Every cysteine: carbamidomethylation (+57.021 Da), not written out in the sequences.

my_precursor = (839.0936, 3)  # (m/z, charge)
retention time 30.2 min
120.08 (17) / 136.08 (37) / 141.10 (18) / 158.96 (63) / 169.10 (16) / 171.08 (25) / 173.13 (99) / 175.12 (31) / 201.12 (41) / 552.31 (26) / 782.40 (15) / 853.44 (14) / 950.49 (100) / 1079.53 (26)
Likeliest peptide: TVSGNTVEYALTSLEPATEYTLR (0.90)
Modifications: none
Mass error: +4.0 ppm
Matched intensity: 80%
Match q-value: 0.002
Protein match: Tenascin (TNC, A0A3Q2HD92)
Residues: 2027-2049
Taxon: Equus caballus
Neutral mass: 2514.259 Da
Fragment ions:
120.08 (17) n/a / 136.08 (37) immonium Y / 141.10 (18) int(PA-CO) / 158.96 (63) n/a / 169.10 (16) int(PA) / 171.08 (25) n/a / 173.13 (99) a2 / 175.12 (31) y1 / 201.12 (41) b2 / 552.31 (26) y4 / 782.40 (15) y6 / 853.44 (14) y7 / 950.49 (100) y8 / 1079.53 (26) y9

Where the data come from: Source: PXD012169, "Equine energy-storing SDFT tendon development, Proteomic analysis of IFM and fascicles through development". This one is from Equus caballus. Sample details: material: superficial digital flexor tendon interfascicular matrix; time: 1-2 years. The protein sample was treated with trypsin for digestion. Acquisition instrument: Q Exactive.